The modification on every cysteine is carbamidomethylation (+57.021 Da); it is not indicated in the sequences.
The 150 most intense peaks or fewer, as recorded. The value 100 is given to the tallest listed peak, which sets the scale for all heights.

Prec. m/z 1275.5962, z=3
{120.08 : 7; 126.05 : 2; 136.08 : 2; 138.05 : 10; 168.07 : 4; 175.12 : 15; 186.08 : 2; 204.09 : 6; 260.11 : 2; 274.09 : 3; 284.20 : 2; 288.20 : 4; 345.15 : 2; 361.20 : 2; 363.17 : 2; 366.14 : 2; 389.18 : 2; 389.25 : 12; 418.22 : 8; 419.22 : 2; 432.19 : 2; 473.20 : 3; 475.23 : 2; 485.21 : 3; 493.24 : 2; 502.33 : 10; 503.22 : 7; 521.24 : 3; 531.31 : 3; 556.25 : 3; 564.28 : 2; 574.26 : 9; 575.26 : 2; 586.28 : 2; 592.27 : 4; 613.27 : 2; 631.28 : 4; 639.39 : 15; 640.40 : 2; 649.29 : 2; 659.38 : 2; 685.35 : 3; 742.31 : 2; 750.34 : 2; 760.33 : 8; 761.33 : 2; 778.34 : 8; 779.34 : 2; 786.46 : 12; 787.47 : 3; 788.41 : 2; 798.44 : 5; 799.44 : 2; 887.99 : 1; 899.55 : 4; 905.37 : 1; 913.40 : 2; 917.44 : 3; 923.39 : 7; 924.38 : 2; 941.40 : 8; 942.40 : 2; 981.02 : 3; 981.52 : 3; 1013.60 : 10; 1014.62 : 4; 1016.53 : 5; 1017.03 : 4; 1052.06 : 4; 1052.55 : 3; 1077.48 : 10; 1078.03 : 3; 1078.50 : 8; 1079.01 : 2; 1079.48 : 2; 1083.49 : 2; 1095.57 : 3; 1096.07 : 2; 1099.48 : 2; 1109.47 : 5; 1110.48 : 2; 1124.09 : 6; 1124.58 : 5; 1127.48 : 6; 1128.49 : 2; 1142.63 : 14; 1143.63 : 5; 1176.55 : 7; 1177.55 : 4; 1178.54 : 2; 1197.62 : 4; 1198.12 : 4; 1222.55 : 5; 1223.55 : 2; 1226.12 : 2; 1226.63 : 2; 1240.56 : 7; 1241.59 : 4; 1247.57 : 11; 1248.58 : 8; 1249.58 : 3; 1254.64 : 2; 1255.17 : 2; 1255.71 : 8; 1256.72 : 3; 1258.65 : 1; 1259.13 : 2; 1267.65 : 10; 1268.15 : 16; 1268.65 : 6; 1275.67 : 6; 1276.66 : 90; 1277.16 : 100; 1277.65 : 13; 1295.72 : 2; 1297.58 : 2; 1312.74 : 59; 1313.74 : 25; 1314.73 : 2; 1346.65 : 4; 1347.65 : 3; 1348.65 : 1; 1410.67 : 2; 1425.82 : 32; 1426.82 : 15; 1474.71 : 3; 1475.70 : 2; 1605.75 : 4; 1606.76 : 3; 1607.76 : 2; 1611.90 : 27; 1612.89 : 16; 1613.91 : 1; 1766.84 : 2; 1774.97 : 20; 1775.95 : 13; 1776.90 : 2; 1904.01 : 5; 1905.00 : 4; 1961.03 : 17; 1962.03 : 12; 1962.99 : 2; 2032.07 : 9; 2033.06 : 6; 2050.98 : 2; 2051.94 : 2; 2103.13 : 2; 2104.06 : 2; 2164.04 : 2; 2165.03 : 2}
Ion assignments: immonium F (120.08), y1 (175.12), y2 (361.20), y3 (418.22), y3+i (419.22), y4 (531.31), b6 (685.35), y6 (788.41), b7 (798.44), b7+i (799.44), y7 (917.44), y8 (1077.48), y9 (1176.55), y9+i (1177.55), y10 (1247.57), y10+i (1248.58), y10+2i (1249.58), y11 (1346.65), y11+i (1347.65), y11+2i (1348.65), y12 (1474.71), y12+i (1475.70), y13 (1605.75), y13+i (1606.76), y13+2i (1607.76)
Rank 1: LVSEQQISENLDSSEGGFDAIMQVAVCEEQIGWR - 90%
Elemental formula: C162H254N44O59S2
Precursor mass error: -0.0 ppm
Share of listed intensity explained: 12%
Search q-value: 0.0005
From protein: Integrin beta (LOC127368572, A0A8P4KA38)
Protein positions: 239-272
Neutral mass: 3823.767 Da
Residues the ladder does not order: L1-Q6, S8-I21, E29-Q30

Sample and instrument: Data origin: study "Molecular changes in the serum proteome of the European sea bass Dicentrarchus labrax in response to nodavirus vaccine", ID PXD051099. The specimen is from Dicentrarchus labrax. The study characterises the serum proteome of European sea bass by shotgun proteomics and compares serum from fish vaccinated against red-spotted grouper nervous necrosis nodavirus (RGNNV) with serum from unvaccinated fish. Sample conditions: material: blood serum. Digestion: trypsin. MS used: Orbitrap Exploris 480.